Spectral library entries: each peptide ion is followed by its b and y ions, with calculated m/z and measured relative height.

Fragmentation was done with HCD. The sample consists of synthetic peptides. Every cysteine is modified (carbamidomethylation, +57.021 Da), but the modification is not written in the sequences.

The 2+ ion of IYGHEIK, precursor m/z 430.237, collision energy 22
147.113|70 (y1)
260.197|140 (y2)
277.155|260 (b2)
292.164|30 (y5(2+))
334.176|20 (b3)
373.695|210 (y6(2+))
389.239|30 (y3)
471.235|20 (b4)
526.298|40 (y4)
583.320|999 (y5)
600.278|150 (b5)
713.362|60 (b6)
746.383|559 (y6)

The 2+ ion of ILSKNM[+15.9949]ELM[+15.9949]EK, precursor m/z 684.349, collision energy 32
147.113|259 (y1)
227.175|518 (b2)
276.155|204 (y2)
314.207|92 (b3)
423.191|222 (y3)
442.302|37 (b4)
527.749|204 (y8(2+))
536.275|148 (y4)
556.345|74 (b5)
571.265|999 (y9(2+))
611.296|37 (b10(2+))
627.807|407 (y10(2+))
665.317|74 (y5)
703.381|37 (b6)
812.353|111 (y6)
832.423|74 (b7)
926.396|407 (y7)
945.507|37 (b8)
1054.491|92 (y8)
1141.523|518 (y9)
1221.585|55 (b10)
1254.607|37 (y10)

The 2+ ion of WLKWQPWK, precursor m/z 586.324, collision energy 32
147.113|200 (y1)
300.171|220 (b2)
333.192|140 (y2)
371.705|20 (b5(2+))
372.695|20 (y5(2+))
428.266|20 (b3)
430.245|889 (y3)
436.742|260 (y6(2+))
493.285|120 (y7(2+))
558.303|90 (y4)
614.345|110 (b4)
742.404|150 (b5)
744.383|599 (y5)
839.456|40 (b6)
872.478|999 (y6)
985.562|360 (y7)
1025.536|40 (b7)